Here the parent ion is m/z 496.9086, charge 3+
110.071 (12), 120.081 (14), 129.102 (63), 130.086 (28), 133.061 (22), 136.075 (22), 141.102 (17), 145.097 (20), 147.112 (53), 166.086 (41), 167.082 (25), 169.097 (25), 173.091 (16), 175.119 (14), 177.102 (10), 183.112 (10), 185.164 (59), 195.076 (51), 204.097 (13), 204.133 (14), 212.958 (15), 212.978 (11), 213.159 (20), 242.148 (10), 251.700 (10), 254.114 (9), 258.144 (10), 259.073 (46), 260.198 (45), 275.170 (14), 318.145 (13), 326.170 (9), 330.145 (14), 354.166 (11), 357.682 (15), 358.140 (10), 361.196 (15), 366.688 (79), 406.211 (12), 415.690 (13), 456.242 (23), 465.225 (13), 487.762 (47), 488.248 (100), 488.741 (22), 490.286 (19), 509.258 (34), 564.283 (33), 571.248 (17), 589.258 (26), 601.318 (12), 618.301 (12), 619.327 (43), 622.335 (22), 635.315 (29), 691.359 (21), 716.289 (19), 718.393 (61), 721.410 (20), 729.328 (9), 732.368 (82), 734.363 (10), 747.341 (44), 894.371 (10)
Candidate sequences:
- TAQSNSPAPASAMAGK: 0.99
PTMs: none | Molecular formula: C60H101N19O23S | Theoretical neutral mass: 1487.7038 Da | Error: +0.1 ppm | Share of listed intensity explained: 31% | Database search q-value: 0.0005 | Measured neutral mass: 1487.704 Da | Order not shown by the fragments: T1-A2, Q3-S6, P7-A8, S11-A12
Assignments:
y1	147.112
y2	204.133
y3	275.170
y4	406.211
y6	564.283
y7	635.315
y8	732.368
y8++	366.688
b2	173.091
b6	589.258
y1-H2O	129.102
y1-NH3	130.086
y3-NH3	258.144
y8-H2O++	357.682
b6-H2O	571.248
a2	145.097

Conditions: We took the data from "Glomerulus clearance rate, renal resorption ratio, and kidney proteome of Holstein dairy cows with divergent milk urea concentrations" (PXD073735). Sampled organism(s): Bos taurus. Sample conditions: strain: German Holstein; material: kidney cortex and medulla; medium: total mixed ration, 15% crude protein. The proteins underwent trypsin digestion. The mass spectrometer used for acquisition was Q Exactive HF.